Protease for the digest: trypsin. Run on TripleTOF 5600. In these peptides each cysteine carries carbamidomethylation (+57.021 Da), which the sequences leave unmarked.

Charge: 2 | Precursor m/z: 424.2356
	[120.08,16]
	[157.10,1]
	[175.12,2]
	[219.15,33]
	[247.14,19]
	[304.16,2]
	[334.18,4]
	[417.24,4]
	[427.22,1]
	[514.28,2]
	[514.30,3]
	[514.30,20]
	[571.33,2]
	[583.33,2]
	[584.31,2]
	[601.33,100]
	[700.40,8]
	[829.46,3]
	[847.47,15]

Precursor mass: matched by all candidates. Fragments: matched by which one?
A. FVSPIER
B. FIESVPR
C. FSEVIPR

Answer: A

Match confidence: 0.99
Matched peaks: 120.08: Imm-F, 175.12: y1, 219.15: a2, 247.14: b2, 304.16: y2, 334.18: b3, 417.24: y3, 427.22: int SPIE, 514.30: y4, 583.33: y5-H2O, 584.31: y5-NH3, 601.33: y5, 700.40: y6, 847.47: precursor